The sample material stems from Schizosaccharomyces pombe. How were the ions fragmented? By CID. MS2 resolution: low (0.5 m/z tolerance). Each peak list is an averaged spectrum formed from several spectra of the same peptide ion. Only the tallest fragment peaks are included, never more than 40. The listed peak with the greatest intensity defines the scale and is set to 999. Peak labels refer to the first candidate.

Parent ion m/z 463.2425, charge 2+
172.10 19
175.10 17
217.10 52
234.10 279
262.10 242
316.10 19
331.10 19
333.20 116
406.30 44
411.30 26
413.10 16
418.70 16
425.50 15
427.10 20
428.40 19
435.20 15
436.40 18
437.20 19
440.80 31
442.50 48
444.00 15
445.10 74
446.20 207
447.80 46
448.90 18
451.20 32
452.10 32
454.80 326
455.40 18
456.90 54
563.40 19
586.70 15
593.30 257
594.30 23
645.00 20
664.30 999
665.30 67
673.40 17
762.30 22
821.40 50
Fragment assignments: y4 = 446.20 | y5 = 593.30 | y6 = 664.30 | y7(2+) = 406.30 | b2 = 262.10 | b3 = 333.20 | b7-NH3 = 762.30 | a2 = 234.10 | y5 13C = 594.30 | y6 13C = 665.30
Sequence: NFAFDLAK
Certainty: confident
Mods: none
Share of listed intensity explained: 67%
Bonds covered: 4 of 7
Protein: U3 small nucleolar RNA-associated protein 10 (utp10, O60179)
Position in protein: 1078-1085
Protein's organism: Schizosaccharomyces pombe
Order taken from the database: D5-K8